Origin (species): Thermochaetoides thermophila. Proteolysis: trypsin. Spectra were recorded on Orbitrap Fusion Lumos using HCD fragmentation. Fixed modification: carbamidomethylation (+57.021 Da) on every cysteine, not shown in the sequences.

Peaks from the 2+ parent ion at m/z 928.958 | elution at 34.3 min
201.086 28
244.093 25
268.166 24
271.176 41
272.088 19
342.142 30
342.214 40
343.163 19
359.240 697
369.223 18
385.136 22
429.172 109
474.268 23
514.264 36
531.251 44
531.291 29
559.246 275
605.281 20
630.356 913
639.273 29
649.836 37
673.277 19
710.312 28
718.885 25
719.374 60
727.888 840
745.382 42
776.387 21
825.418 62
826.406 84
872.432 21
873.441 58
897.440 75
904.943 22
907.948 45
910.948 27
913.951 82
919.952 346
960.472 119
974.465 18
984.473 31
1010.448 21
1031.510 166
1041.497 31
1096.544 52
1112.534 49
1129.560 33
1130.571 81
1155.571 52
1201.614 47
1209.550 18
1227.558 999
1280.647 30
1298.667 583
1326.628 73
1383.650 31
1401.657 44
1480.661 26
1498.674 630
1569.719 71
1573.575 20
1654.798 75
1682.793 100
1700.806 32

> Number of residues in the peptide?
It contains 19 residues.

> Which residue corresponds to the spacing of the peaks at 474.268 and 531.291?
The difference is 57.023, which corresponds to glycine (G), residue mass 57.021.

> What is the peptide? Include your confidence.
* (ac)-ASSDRPAVASGADVGDALR 99%

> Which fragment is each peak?
b2 (201.086), int(GAD) (244.093), int(PAV) (268.166), y2-NH3 (271.176), y3-NH3 (342.214), int(GADV) (343.163), y3 (359.240), b4-H2O (385.136), y4 (474.268), y5-NH3 (514.264), a5 (531.251), y5 (531.291), b5 (559.246), b13-H2O^2 (605.281), y6 (630.356), b6-NH3 (639.273), y14^2 (649.836), b7-NH3 (710.312), y15-H2O^2 (718.885), y15-NH3^2 (719.374), y15^2 (727.888), y7 (745.382), b8 (826.406), y18^2 (872.432), y9 (873.441), b9 (897.440), precursor-H2O^2 (919.952), y10 (960.472), b10 (984.473), y11 (1031.510), b11 (1041.497), b12 (1112.534), y12 (1130.571), y13 (1201.614), b13-H2O (1209.550), b13 (1227.558), y14-H2O (1280.647), y14 (1298.667), b14 (1326.628), b15 (1383.650), b16-H2O (1480.661), b16 (1498.674), b17 (1569.719), a18 (1654.798), b18 (1682.793)

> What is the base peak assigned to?
mz=1227.558; ion=b13; description=the first 13 residues (ASSDRPAVASGAD), charge 1+

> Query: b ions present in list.
b2, b5, b8, b9, b10, b11, b12, b13, b14, b15, b16, b17 and b18.